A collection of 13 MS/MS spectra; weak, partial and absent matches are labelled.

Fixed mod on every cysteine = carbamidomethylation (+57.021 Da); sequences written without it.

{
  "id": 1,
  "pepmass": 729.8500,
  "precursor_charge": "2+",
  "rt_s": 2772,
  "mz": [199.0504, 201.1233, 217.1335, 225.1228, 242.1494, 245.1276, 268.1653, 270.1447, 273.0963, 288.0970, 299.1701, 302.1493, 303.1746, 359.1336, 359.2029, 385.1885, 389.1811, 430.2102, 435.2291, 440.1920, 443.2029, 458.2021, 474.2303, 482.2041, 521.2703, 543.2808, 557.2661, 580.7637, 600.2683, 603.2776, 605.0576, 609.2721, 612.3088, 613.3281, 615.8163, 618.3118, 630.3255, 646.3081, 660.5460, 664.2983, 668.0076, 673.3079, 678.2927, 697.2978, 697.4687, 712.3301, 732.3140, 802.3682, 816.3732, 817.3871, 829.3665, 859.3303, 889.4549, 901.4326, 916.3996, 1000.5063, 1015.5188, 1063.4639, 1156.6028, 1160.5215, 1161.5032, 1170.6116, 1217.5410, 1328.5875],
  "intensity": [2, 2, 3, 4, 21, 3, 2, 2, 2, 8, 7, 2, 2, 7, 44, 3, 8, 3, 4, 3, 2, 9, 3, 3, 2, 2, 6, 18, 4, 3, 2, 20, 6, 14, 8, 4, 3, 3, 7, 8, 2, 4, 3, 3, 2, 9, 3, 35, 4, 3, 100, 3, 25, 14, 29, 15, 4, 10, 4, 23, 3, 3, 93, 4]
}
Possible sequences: {"LQGPFSPEEDPSR": 0.99}
Annotation:
int PF-CO	217.1335
b2-NH3	225.1228
b2	242.1494
int PF	245.1276
b3	299.1701
int GPF	302.1493
y3	359.2029
int GPFS	389.1811
int QGPF	430.2102
y4	474.2303
y10^2+	580.7637
y11-H2O^2+	600.2683
y5	603.2776
y11^2+	609.2721
b6-H2O	612.3088
b6	630.3255
y12-H2O^2+	664.2983
y12^2+	673.3079
y6	732.3140
y7	829.3665
y8	916.3996
y9	1063.4639
y10	1160.5215
y11	1217.5410

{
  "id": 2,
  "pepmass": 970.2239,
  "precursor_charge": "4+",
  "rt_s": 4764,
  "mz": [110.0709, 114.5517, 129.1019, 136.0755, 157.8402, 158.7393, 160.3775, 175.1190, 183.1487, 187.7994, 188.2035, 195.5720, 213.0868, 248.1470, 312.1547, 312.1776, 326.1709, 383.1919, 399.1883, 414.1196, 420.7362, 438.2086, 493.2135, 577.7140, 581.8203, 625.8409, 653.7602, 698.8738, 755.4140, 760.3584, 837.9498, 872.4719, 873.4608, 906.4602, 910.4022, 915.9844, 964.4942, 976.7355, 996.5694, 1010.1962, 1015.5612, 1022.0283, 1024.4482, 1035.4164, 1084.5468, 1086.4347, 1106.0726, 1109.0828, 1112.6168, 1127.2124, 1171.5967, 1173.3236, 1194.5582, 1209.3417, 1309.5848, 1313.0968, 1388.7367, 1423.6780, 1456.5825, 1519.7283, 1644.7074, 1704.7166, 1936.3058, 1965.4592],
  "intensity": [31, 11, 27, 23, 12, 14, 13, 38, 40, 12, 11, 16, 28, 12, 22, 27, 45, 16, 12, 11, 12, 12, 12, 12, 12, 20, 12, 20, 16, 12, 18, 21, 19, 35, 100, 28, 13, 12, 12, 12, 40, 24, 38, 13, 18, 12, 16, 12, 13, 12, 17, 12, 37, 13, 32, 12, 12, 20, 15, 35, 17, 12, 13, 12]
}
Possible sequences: {"EGRPVYISLPHFLYASPDVSEPIDGLNPNEEEHR picked at isotope +1": 0.90}
Annotation:
immonium H	110.0709
immonium Y	136.0755
y1	175.1190
int PD	213.0868
int PDV	312.1547
y2	312.1776
int PID	326.1709
int PIDG	383.1919
int SPDV	399.1883
b12^2+	698.8738
b13^2+	755.4140
y13^2+	760.3584
b15^2+	872.4719
y7	910.4022
b16^2+	915.9844
b17^2+	964.4942
b9	1015.5612
b18^2+	1022.0283
y8	1024.4482
b20-H2O^2+	1106.0726
b10	1112.6168
y10	1194.5582
y11	1309.5848
y13	1519.7283

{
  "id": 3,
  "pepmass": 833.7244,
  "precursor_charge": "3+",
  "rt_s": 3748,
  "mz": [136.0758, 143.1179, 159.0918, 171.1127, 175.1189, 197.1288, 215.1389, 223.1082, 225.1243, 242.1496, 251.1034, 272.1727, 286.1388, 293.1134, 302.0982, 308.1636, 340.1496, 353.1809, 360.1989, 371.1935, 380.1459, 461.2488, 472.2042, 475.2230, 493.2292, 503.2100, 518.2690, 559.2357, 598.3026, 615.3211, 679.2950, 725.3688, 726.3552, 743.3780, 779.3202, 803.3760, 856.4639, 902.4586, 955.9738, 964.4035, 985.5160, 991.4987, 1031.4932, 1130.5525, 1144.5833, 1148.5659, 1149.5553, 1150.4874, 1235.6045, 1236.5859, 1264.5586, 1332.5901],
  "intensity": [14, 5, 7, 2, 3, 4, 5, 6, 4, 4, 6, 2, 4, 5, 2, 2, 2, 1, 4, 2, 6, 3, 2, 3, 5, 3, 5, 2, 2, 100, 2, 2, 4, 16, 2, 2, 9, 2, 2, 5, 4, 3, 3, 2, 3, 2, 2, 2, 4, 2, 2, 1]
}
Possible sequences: {"AVDADSGYNAWLSYELQPGTGGAR picked at isotope +1": 0.90}
Annotation:
immonium Y	136.0758
a2	143.1179
immonium W	159.0918
b2	171.1127
y1	175.1189
int SY-CO	223.1082
int LQ	242.1496
int SY	251.1034
b3	286.1388
int YE	293.1134
int DAD	302.0982
y7^2+	308.1636
int ELQ-H2O	353.1809
y4	360.1989
int ELQ	371.1935
int SYE	380.1459
y5	461.2488
b5	472.2042
int LSYE	493.2292
y6	518.2690
b6	559.2357
y7	615.3211
y8-H2O	725.3688
y8-NH3	726.3552
y8	743.3780
b8	779.3202
y9	856.4639
b10	964.4035
y10	985.5160
y11-H2O	1130.5525
y11	1148.5659
b11	1150.4874
y12	1235.6045
b13-H2O	1332.5901

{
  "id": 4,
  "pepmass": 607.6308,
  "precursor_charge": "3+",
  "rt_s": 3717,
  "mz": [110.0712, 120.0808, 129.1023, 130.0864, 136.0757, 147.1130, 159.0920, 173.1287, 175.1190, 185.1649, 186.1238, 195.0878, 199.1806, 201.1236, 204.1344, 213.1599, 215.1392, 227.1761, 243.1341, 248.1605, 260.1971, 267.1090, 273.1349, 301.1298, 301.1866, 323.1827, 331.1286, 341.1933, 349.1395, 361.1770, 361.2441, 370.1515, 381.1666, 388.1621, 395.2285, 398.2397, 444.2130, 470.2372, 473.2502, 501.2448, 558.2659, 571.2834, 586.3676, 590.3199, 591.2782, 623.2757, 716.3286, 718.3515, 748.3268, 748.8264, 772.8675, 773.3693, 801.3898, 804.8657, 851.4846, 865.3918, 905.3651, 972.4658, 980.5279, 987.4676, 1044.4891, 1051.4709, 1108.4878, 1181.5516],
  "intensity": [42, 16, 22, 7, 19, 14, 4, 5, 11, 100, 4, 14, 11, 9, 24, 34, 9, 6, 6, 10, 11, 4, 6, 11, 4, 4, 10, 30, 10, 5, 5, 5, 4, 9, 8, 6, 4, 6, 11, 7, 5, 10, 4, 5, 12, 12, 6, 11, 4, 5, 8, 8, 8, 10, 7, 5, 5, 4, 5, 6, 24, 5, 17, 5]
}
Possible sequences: {"VLLSYHGWM(ox)FTEHGK": 0.99}
Annotation:
immonium H	110.0712
immonium F	120.0808
y1-H2O	129.1023
y1-NH3	130.0864
immonium Y	136.0757
y1	147.1130
immonium W	159.0920
int LS-CO	173.1287
a2	185.1649
y2-H2O	186.1238
int HG	195.0878
int LL-CO	199.1806
int LS	201.1236
y2	204.1344
b2	213.1599
int LL	227.1761
int EH	267.1090
int YH-CO	273.1349
int YH	301.1298
y3-H2O	323.1827
y3	341.1933
int SYH-H2O	370.1515
int HGW	381.1666
int SYH	388.1621
y4	470.2372
int LSYH	501.2448
y5	571.2834
y10-CH4SO^2+	591.2782
y10^2+	623.2757
y12-CH4SO^2+	716.3286
y6	718.3515
y12^2+	748.3268
y12^2+ M+1	748.8264
y13-CH4SO^2+	772.8675
y13-CH4SO^2+ M+1	773.3693
y7-CH4SO	801.3898
y13^2+	804.8657
y7	865.3918
y8-CH4SO	987.4676
y9-CH4SO	1044.4891
y8	1051.4709
y9	1108.4878
y10-CH4SO	1181.5516

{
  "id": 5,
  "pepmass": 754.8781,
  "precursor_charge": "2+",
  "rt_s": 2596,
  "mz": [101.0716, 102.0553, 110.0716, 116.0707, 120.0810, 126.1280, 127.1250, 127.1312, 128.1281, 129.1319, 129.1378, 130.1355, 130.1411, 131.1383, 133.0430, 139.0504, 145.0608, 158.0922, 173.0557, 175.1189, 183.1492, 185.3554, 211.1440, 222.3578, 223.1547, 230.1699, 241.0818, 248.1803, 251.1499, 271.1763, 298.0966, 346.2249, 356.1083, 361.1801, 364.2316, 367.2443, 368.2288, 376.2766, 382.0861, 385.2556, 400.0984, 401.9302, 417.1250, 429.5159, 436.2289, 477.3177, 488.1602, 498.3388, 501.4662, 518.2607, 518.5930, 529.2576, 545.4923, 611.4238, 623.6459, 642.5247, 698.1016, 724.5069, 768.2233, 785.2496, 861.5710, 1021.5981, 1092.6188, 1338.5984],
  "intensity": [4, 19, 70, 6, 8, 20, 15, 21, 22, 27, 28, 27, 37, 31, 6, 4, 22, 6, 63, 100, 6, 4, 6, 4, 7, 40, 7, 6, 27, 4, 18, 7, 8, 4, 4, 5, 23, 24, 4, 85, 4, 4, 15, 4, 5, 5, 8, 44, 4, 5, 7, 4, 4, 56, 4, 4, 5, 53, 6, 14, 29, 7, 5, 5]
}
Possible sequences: {"(carb)-EEDACHLIIPLR": 0.99}
Annotation:
immonium E	102.0553
immonium H	110.0716
immonium C(cam)	133.0430
a1	145.0608
y1-NH3	158.0922
b1	173.0557
y1	175.1189
int IP-CO	183.1492
int IP	211.1440
int HL-CO	223.1547
int HL	251.1499
y2-NH3	271.1763
int CH	298.0966
int HLI	364.2316
y3-H2O	367.2443
y3-NH3	368.2288
y3	385.2556
b3	417.1250
int HLII	477.3177
b4	488.1602
y4	498.3388
y5	611.4238
y6	724.5069
b6	785.2496
y7	861.5710
y8	1021.5981

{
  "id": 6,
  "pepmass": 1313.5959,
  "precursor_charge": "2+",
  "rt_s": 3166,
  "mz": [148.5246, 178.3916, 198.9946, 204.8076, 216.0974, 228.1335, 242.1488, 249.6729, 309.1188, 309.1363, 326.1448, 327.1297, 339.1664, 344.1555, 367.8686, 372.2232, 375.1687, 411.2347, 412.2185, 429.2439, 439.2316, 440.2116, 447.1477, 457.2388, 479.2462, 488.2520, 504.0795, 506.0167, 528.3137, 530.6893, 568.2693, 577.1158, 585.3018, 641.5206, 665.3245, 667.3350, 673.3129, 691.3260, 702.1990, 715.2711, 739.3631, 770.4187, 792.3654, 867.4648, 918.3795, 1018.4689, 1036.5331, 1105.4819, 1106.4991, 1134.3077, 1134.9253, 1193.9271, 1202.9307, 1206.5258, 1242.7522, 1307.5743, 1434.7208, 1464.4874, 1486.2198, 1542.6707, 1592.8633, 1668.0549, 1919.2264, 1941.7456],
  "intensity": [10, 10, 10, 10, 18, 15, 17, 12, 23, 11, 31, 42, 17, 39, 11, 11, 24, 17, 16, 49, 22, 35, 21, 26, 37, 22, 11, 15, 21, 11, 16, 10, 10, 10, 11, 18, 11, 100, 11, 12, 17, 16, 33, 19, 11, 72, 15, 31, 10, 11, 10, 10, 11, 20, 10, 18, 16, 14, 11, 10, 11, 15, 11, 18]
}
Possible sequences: {"QSQIQVFEDGADTTSPETPDSSASK picked at isotope +1": 0.90}
Annotation:
b2	216.0974
int QV	228.1335
int QI	242.1488
b3-H2O	326.1448
b3-NH3	327.1297
b3	344.1555
a4	429.2439
b4-H2O	439.2316
b4-NH3	440.2116
b4	457.2388
y5	479.2462
b5-NH3	568.2693
b5	585.3018
b6-NH3	667.3350
y7-H2O	673.3129
y7	691.3260
y8	792.3654
y10	1018.4689
y11	1105.4819
y12	1206.5258
y13	1307.5743

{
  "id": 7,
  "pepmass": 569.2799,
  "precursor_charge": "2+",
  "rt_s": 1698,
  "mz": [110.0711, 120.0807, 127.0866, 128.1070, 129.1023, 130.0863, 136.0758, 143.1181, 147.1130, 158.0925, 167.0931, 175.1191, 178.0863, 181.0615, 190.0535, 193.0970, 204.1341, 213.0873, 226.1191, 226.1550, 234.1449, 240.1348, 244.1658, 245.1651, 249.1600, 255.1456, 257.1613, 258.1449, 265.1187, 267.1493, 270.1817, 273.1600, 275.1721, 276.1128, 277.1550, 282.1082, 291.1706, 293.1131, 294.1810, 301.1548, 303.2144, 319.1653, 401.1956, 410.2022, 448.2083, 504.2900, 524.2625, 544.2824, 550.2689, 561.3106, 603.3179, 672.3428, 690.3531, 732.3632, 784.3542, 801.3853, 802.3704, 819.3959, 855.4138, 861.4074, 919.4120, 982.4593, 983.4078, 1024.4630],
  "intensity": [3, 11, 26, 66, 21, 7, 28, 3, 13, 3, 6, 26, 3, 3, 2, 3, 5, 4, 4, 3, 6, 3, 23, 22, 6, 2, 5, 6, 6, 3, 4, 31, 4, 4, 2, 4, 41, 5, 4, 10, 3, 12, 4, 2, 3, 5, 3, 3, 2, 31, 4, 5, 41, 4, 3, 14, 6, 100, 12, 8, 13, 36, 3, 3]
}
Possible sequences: {"(ac)-LYEEGSNKR": 0.99}
Annotation:
a1	128.1070
immonium Y	136.0758
y1-NH3	158.0925
y1	175.1191
int YE-CO	265.1187
a2	291.1706
int YE	293.1131
b2-H2O	301.1548
y2	303.2144
b2	319.1653
y7-H2O^2+	401.1956
y7^2+	410.2022
b3	448.2083
y4	504.2900
y5-NH3	544.2824
y5	561.3106
y6-H2O	672.3428
y6	690.3531
y7-H2O	801.3853
y7-NH3	802.3704
y7	819.3959
y8	982.4593

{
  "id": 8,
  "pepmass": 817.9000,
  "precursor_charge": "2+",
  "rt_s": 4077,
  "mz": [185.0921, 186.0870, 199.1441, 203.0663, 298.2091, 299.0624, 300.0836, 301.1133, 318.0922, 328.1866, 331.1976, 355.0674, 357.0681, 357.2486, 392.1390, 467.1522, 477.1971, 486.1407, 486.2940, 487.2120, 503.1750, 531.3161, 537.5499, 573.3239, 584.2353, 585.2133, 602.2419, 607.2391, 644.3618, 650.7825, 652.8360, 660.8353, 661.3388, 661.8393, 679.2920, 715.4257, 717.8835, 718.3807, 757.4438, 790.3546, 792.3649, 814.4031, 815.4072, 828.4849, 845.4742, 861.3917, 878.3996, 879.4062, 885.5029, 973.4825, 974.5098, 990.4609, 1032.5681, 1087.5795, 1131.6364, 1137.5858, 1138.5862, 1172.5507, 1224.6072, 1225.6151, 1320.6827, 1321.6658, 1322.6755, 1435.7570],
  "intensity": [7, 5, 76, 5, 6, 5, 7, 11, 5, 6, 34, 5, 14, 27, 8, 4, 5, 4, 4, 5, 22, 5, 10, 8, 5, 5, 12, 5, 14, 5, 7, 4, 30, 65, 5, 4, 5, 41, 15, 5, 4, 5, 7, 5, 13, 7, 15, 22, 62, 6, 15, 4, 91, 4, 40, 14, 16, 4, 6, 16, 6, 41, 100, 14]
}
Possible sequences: {"DSDGQVFGALASEPLK picked at isotope +1": 0.90}
Annotation:
b2	203.0663
b3-H2O	300.0836
int DGQ	301.1133
b3	318.0922
y3	357.2486
b5-NH3	486.1407
y4	486.2940
b5	503.1750
y5	573.3239
b6-H2O	584.2353
b6-NH3	585.2133
b6	602.2419
y6	644.3618
y7	757.4438
y8	828.4849
y9	885.5029
b10	990.4609
y10	1032.5681
y11	1131.6364

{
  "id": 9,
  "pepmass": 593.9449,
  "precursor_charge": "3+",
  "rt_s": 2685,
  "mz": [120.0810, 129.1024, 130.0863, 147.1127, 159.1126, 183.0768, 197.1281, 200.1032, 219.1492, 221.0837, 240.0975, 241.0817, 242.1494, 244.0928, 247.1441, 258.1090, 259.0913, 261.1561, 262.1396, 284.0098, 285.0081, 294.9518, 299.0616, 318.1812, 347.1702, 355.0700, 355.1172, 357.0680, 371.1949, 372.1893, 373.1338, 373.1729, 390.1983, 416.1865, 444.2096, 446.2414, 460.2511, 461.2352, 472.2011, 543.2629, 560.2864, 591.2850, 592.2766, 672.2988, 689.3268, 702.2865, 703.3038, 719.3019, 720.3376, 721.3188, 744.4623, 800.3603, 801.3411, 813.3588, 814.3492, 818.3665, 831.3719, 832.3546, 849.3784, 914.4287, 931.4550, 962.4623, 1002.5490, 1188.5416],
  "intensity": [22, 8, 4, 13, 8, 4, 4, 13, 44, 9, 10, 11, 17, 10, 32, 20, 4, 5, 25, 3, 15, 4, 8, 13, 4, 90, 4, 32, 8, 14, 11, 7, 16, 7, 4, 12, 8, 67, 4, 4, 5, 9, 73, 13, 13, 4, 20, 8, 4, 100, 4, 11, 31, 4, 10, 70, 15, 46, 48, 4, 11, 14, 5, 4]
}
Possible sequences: {"VFAQNEEIQEMAQN(deam)K": 0.90, "VFAQNEEIQEMAQ(deam)NK": 0.05}
The peaks do not settle the modification site.
Annotation for the leading candidate:
immonium F	120.0810
y1-H2O	129.1024
y1-NH3	130.0863
y1	147.1127
int AQ	200.1032
a2	219.1492
int QE-H2O	240.0975
int EE-H2O	241.0817
int IQ	242.1494
int NE	244.0928
b2	247.1441
int QE	258.1090
int EE	259.0913
y2	262.1396
b3	318.1812
int FAQ	347.1702
int EIQ	371.1949
y3-H2O	372.1893
int NEE	373.1338
y3-NH3	373.1729
y3	390.1983
y7-H2O^2+	416.1865
y4-NH3	444.2096
b4	446.2414
y4	461.2352
b5	560.2864
y5	592.2766
b6-NH3	672.2988
b6	689.3268
y6-H2O	703.3038
y6	721.3188
b7-H2O	800.3603
b7-NH3	801.3411
b7	818.3665
y7-H2O	831.3719
y7-NH3	832.3546
y7	849.3784
b8-NH3	914.4287
b8	931.4550
y8	962.4623

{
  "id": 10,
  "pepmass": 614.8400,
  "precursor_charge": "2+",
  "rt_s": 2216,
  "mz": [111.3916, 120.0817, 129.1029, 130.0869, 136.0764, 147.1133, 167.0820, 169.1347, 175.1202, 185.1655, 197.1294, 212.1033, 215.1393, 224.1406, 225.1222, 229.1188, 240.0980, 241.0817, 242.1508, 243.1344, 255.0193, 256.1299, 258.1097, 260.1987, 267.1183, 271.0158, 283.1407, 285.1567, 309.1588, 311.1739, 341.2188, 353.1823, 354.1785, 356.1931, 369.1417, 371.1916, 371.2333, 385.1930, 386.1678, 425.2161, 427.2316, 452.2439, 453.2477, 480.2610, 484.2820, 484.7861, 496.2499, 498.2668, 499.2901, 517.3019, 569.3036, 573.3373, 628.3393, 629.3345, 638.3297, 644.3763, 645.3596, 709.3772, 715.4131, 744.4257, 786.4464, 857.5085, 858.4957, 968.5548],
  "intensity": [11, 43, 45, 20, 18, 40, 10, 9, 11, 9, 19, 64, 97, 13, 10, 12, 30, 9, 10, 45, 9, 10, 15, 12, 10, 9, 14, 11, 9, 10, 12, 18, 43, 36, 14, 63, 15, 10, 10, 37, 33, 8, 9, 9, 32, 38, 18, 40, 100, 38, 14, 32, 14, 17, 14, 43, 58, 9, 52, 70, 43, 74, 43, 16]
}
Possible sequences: {"LEQLVQEQLK picked at isotope +1": 0.90}
Annotation:
y1-H2O	129.1029
y1-NH3	130.0869
y1	147.1133
a2	215.1393
b2-H2O	225.1222
int EQ-H2O	240.0980
int QL	242.1508
b2	243.1344
int EQ	258.1097
y2	260.1987
int QLV	341.2188
b3-H2O	353.1823
b3	371.1916
y3-NH3	371.2333
int QEQ	386.1678
b4	484.2820
y4-H2O	499.2901
y4	517.3019
y5-NH3	628.3393
y5	645.3596
y6	744.4257
y7	857.5085
y8-NH3	968.5548

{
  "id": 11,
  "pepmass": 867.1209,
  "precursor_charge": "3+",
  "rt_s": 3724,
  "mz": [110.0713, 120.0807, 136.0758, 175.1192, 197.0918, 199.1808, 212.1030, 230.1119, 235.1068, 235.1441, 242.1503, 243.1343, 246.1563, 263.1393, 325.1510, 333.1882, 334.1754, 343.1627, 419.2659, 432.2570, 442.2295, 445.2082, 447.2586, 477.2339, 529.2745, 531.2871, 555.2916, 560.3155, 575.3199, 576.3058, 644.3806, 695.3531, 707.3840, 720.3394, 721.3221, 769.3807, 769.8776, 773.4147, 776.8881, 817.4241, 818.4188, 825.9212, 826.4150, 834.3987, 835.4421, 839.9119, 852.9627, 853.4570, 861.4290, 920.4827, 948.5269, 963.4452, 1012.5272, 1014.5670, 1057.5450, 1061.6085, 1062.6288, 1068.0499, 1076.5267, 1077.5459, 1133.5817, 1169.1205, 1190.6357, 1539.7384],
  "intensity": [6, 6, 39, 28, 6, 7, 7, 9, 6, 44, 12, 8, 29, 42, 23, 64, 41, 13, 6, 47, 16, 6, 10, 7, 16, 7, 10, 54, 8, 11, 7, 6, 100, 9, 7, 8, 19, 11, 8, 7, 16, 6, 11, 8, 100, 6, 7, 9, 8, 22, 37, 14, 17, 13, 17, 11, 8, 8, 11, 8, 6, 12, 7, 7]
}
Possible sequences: {"VYALQ(deam)PLDHEELELLQFQVSAR": 0.50, "VYALQPLDHEELELLQFQVSAR picked at isotope +1": 0.45}
Deamidation and a 13C precursor both add about 1 Da.
Annotation for the leading candidate:
immonium H	110.0713
immonium F	120.0807
immonium Y	136.0758
y1	175.1192
int YA	235.1068
a2	235.1441
int LQ	242.1503
int LQ(deam)	243.1343
y2	246.1563
b2	263.1393
y3	333.1882
b3	334.1754
a4	419.2659
y4	432.2570
b4	447.2586
int YALQ(deam)	477.2339
y5	560.3155
b5	576.3058
y6	707.3840
b13^2+	769.8776
y7-H2O	817.4241
y7-NH3	818.4188
b14^2+	826.4150
y7	835.4421
y8	948.5269
y17^2+	1012.5272
y9	1061.6085
y18-H2O^2+	1068.0499
y19^2+	1133.5817

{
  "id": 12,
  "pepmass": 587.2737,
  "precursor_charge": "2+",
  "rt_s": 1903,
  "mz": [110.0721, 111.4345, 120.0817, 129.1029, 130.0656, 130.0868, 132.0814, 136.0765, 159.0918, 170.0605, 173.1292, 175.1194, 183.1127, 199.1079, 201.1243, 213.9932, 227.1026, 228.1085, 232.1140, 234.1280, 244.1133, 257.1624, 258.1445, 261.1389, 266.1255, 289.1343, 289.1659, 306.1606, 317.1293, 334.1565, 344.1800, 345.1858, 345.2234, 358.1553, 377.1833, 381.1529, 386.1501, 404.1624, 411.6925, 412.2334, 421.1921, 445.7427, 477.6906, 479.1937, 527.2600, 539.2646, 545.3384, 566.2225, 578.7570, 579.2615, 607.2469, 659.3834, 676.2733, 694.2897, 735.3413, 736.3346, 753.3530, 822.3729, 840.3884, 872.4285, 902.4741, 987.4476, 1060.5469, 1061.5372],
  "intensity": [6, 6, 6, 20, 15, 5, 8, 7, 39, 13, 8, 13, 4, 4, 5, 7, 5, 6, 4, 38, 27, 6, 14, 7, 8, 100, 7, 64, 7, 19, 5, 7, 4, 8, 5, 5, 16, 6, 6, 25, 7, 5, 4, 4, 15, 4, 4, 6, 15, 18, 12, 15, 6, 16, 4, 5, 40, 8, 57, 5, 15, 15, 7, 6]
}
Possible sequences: {"WFSPEDHQK": 0.99}
Annotation:
immonium H	110.0721
immonium F	120.0817
y1-H2O	129.1029
y1-NH3	130.0868
immonium W	159.0918
int PE-CO	199.1079
int PE	227.1026
y2-H2O	257.1624
y2-NH3	258.1445
int HQ	266.1255
a2	306.1606
b2	334.1565
y6^2+	377.1833
int DHQ	381.1529
y7-H2O^2+	411.6925
y3	412.2334
b3	421.1921
int PEDH	479.1937
y4	527.2600
prec-NH3^2+	578.7570
prec-NH3^2+ M+1	579.2615
int PEDHQ	607.2469
y6-H2O	735.3413
y6-NH3	736.3346
y6	753.3530
y7-H2O	822.3729
y7	840.3884
y8	987.4476

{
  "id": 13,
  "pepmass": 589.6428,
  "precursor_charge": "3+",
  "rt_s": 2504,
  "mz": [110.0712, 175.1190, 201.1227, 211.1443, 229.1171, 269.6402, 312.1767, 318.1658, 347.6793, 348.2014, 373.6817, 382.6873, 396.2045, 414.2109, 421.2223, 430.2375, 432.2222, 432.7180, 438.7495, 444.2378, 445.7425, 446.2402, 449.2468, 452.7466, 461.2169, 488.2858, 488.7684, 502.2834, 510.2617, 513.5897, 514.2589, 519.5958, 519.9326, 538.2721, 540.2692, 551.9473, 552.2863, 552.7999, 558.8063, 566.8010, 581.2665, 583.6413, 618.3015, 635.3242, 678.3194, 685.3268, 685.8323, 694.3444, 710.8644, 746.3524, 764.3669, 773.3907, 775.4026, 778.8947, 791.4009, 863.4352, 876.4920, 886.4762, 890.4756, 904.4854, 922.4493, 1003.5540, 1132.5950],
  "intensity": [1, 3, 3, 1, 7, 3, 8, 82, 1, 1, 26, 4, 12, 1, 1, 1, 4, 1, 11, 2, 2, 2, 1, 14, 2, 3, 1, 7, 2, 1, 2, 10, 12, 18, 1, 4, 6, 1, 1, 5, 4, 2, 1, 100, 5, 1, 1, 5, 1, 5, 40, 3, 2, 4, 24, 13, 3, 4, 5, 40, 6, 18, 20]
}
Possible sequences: {"IPHTINDLVEPPEHR": 0.98}
Annotation:
immonium H	110.0712
y1	175.1190
int DL-CO	201.1227
b2	211.1443
int DL	229.1171
y4^2+	269.6402
y2	312.1767
y5^2+	318.1658
b3	348.2014
y6-H2O^2+	373.6817
y6^2+	382.6873
b7^2+	396.2045
y7^2+	432.2222
b8-NH3^2+	444.2378
b4	449.2468
b8^2+	452.7466
y8^2+	488.7684
b9^2+	502.2834
y13^3+	519.5958
y13^3+ M+1	519.9326
y4	538.2721
y14^3+	551.9473
y14^3+ M+1	552.2863
b10^2+	566.8010
prec-H2O^3+	583.6413
y5-NH3	618.3015
y5	635.3242
int PHTIND	678.3194
y6-H2O	746.3524
y6	764.3669
b7-H2O	773.3907
y13^2+	778.8947
b7	791.4009
y7	863.4352
a8	876.4920
b8-H2O	886.4762
b8	904.4854
b9	1003.5540
b10	1132.5950

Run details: Sample organism: Homo sapiens. Protease for the digest: trypsin. Method used for fragmentation: HCD.